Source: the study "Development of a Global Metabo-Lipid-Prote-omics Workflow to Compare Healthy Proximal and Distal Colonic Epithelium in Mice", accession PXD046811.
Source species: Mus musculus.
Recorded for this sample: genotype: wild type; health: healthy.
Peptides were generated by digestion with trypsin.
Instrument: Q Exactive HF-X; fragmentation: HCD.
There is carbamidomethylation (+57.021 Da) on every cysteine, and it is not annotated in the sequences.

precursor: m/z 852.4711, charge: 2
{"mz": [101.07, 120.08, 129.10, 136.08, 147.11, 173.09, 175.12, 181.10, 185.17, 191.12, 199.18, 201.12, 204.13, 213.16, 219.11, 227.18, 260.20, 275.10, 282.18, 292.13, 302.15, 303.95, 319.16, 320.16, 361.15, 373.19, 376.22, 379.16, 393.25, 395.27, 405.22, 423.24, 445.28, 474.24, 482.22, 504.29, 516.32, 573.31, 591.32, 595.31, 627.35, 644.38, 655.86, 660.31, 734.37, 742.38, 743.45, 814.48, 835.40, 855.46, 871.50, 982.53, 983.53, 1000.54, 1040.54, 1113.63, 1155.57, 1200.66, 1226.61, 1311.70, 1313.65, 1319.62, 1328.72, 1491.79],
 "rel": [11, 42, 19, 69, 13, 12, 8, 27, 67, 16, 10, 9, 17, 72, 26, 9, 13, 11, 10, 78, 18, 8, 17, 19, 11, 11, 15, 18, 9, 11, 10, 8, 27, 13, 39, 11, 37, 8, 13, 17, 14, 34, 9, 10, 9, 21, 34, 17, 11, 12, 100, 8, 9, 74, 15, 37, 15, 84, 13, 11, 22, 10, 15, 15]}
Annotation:
147.11  y1
260.20  y2
445.28  y4
516.32  y5
644.38  y6
743.45  y7
814.48  y8
871.50  y9
1000.54  y10
1113.63  y11
1200.66  y12
1328.72  y13
1491.79  y14
213.16  b2
376.22  b3
504.29  b4
591.32  b5
129.10  y1-H2O
627.35  y6-NH3
982.53  y10-H2O
1311.70  y13-NH3
655.86  y13-H2O++
573.31  b5-H2O
185.17  a2
201.12  int. SL
292.13  int. YQ
361.15  int. YQS-H2O
379.16  int. YQS
405.22  int. IYQ
101.07  imm(Q)
136.08  imm(Y)
983.53  y10-H2O 13C
Sequence: VIYQSLEGAVQAGQLK
Assignment confidence: 99%
Alternative assignments: nothing close
Mods: none
Chemical formula: C76H126N20O24
Source protein: Plectin (Plec, Q9QXS1)
Order not shown by the fragments: V1-I2, G13-Q14
Probable second peptide in the scan: FATASADGQIFIYDGK (2+), giving y2 204.13, b2 219.11, y3 319.16, b3 320.16, y4 482.22, y5 595.31, y6 742.38, y7 855.46, y9 1040.54, y10 1155.57, y11 1226.61, y12 1313.65